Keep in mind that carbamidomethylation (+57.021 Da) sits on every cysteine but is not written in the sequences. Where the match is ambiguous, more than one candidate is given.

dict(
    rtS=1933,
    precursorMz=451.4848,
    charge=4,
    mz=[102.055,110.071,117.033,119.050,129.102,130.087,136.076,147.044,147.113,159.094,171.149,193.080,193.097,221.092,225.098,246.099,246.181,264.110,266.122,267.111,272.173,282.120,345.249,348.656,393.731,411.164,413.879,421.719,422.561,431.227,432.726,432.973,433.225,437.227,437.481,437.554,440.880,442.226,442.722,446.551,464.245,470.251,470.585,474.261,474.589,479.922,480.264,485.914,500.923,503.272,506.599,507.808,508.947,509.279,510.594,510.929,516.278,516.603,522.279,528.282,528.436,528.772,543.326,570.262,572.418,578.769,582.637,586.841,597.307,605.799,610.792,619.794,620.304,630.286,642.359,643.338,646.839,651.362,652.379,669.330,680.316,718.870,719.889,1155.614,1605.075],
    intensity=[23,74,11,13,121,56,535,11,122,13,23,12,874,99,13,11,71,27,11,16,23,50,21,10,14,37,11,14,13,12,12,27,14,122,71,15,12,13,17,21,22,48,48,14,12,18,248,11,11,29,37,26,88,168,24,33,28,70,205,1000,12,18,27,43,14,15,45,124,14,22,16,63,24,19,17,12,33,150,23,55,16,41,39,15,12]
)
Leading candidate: GYGSHESAGGRGDKVVVK (confidence 0.99)
Calculated mass: 1801.9071 Da
Precursor mass error: +1.7 ppm
Intensity explained: 74%
Bond coverage: 12 of 17
Neutral mass: 1801.910 Da
Ions assigned:
y1 +K 147.113
y2 +V 246.181
y3 +V 345.249
y5 +KV 572.418
y10^2 507.808
y11^2 +A 543.326
y12^2 +S 586.841
y13^2 +E 651.362
y14^2 +H 719.889
y14^3 480.264
y15^3 +S 509.279
y16^3 +G 528.282
y17^3 +Y 582.637
y17^4 437.227
b2 +GY 221.092
y1-H2O 129.102
y1-NH3 130.087
y13-H2O^2 642.359
a2 193.097
internal SH 225.098
internal GSH-H2O 264.110
internal HE 267.111
internal GSH 282.120
internal GSHE 411.164
imm E 102.055
imm H 110.071
imm Y 136.076
y17^4 13C 437.481

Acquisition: Sample conditions: material: tempeh; extract: SDS lysate, S-Trap tryptic peptides. The proteins underwent trypsin digestion. Run on Orbitrap Exploris 480, fragmented with HCD.